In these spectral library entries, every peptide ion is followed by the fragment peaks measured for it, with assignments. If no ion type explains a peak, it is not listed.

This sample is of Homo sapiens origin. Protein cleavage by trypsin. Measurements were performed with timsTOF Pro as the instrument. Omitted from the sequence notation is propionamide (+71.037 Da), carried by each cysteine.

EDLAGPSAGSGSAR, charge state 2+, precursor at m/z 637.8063
```
846.405 <100> y10
789.388 <77> y9
917.447 <40> y11
534.264 <39> y6
692.336 <24> y8
605.306 <16> y7
395.198 <15> y9++
340.153 <11> b3-H2O
899.428 <10> y11-H2O
423.710 <10> y10++
358.162 <9> b3
245.078 <9> b2
723.334 <7> b8-H2O
587.287 <6> y7-H2O
515.772 <6> y12++
942.423 <6> b11
```
Match confidence: 99%

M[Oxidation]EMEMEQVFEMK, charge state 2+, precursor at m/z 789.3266
```
554.266 <100> y4
1170.510 <75> y9
1041.467 <73> y8
537.168 <71> b4
910.437 <66> y7
277.086 <62> b2
408.127 <61> b3
1301.558 <61> y10
781.387 <54> y6
757.826 <40> prec-CH4SO++ isotope
757.323 <37> prec-CH4SO++
407.198 <35> y3
389.187 <34> y3-H2O
653.336 <31> y5
797.253 <26> b6
780.813 <26> prec-NH3++
925.307 <20> b7
473.173 <20> b4-CH4SO
668.208 <19> b5
344.129 <16> b3-CH4SO
249.093 <16> a2
764.359 <14> y6-NH3
1024.377 <13> b8
278.154 <13> y2
```
Match confidence: 99%